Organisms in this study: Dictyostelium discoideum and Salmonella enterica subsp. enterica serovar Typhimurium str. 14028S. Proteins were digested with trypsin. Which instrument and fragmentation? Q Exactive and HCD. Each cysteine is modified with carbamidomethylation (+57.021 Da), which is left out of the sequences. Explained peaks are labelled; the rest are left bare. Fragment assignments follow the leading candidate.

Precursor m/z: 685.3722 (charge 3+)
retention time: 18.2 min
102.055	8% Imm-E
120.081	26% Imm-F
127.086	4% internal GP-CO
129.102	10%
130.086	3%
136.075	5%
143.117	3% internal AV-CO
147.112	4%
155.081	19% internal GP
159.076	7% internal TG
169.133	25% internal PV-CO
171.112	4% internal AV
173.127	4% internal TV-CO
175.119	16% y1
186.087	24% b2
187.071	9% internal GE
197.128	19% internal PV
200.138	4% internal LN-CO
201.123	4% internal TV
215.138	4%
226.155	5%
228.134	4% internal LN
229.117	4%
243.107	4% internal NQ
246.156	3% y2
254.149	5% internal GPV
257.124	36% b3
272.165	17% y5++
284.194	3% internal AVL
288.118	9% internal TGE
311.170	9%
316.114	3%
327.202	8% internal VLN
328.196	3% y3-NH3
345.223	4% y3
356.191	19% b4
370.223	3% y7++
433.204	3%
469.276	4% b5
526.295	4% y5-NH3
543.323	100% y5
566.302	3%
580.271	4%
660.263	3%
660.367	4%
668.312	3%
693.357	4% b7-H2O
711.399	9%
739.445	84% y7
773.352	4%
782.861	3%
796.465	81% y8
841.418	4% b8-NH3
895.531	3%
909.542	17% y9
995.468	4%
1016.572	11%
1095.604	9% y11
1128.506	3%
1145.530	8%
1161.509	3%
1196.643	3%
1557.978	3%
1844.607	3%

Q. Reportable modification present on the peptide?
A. Modifications to report: none.

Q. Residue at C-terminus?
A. Residue: arginine (R).

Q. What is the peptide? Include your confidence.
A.
- ANAVLNQFTGEIGPVPTVAR (0.99)